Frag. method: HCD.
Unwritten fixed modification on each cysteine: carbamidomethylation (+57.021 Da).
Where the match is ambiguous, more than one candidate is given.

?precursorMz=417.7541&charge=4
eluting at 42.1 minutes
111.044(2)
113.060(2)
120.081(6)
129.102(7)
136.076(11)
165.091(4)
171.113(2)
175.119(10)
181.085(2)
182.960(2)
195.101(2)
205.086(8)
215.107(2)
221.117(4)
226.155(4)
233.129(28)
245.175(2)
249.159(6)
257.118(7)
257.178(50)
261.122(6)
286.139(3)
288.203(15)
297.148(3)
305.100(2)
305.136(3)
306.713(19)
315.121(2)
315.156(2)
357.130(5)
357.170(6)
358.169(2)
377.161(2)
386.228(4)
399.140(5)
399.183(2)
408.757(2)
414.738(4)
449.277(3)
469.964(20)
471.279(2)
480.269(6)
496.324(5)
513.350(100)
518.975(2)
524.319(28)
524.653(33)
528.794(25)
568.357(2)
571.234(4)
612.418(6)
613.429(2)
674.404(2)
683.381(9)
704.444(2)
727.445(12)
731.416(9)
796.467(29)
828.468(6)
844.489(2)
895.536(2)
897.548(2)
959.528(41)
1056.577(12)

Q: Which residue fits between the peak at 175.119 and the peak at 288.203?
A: The separation is 113.084, consistent with leucine or isoleucine (L/I) at residue mass 113.084.

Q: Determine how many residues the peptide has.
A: Residue count: 14.

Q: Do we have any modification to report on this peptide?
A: None.

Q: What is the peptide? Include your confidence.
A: PYIRIQGLDVPKLR
Match probability: 99%

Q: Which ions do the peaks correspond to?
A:
136.08,Y immonium
171.11,internal-GL
175.12,y1
226.16,internal-PK
233.13,a2
257.18,y4^2+
261.12,b2
286.14,internal-GLD
288.20,y2
306.71,y5^2+
386.23,b6^2+
414.74,b7^2+
449.28,y8^2+
469.96,y12^3+
471.28,b8^2+
496.32,y4-NH3
513.35,y4
524.32,y13^3+
524.65,y13^3+ isotope
528.79,b9^2+
612.42,y5
704.44,y12^2+
727.45,y6
828.47,b7
897.55,y8
1056.58,b9

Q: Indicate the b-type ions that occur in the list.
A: b2, b6, b7, b8 and b9.

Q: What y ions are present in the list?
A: y1, y2, y4, y5, y6, y8, y12 and y13.